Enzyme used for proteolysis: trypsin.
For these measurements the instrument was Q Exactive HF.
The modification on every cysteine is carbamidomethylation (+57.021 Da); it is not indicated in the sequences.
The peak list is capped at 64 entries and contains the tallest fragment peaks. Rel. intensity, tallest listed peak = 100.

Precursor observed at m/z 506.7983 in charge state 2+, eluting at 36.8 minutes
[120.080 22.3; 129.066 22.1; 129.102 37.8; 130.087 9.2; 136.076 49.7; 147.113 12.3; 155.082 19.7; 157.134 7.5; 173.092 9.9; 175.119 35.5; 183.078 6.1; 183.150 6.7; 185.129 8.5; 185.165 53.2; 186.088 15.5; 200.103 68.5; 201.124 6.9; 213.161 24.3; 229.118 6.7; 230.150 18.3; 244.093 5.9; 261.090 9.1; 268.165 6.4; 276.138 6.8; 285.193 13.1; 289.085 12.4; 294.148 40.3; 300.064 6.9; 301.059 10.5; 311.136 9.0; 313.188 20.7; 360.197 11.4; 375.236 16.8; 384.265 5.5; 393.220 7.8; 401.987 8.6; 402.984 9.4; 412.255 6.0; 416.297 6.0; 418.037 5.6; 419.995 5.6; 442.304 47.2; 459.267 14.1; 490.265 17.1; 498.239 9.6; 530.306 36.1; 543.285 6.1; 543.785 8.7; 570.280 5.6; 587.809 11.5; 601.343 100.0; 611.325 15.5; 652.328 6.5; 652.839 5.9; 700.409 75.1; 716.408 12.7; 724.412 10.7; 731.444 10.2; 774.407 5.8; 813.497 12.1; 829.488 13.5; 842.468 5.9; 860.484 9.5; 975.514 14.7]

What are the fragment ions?
- 175.119: y1
- 360.197: y3
- 459.267: y4
- 530.306: y5
- 601.343: y6
- 700.409: y7
- 813.497: y8
- 129.066: b2
- 200.103: b3
- 313.188: b4
- 412.255: b5
- 285.193: a4

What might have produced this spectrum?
{"GAALVAAVANR": 0.99}

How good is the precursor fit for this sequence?
Taking 506.7985 as the calculated m/z, the error equals -0.5 ppm.

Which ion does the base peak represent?
m/z 601.343 is assigned as y6, that is, the last 6 residues (AAVANR), charge 1+.